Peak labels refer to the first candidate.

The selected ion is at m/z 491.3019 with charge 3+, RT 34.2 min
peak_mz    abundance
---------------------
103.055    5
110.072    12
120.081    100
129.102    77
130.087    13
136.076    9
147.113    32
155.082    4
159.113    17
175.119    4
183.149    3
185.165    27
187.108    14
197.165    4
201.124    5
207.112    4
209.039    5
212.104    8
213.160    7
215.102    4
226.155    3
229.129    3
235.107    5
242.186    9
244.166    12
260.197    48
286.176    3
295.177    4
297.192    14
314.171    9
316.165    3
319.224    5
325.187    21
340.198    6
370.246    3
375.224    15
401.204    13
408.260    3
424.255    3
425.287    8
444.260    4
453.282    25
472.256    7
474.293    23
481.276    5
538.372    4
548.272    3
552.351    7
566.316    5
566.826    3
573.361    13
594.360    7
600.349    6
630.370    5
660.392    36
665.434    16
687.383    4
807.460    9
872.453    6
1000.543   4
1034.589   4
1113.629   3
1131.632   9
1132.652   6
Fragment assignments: y1 (147.113), y2 (260.197), y3 (375.224), y4 (474.293), y5 (573.361), y6 (660.392), y7 (807.460), y10 (1034.589), y11 (1131.632), y12^2 (630.370), b2 (213.160), b6 (552.351), b7 (665.434), y1-H2O (129.102), y1-NH3 (130.087), y2-H2O (242.186), y11-H2O (1113.629), a2 (185.165), internal PG (155.082), internal SV-CO (159.113), internal SV (187.108), internal FS-CO (207.112), internal PGG (212.104), internal VD (215.102), internal KP (226.155), internal FS (235.107), internal SVV (286.176), internal VVD (314.171), internal PGGL (325.187), internal KPGG (340.198), internal SVVD (401.204), internal PGGLF (472.256), immonium F (120.081)
Possible identities: {"VLKPGGLFSVVDIK": "99%"}
PTMs: none
Theoretical neutral mass: 1470.8810 Da
Precursor mass error: +1.9 ppm
Bonds covered: 11 of 13
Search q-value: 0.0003
Protein: Uncharacterized protein (M513_09097, A0A085LYF8)
Location: 458-471
Species: Trichuris suis
Stretches of unproven order: V1-L2

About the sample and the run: Organism of origin: Trichuris suis. enzyme=trypsin. Instrument for these spectra: Q Exactive.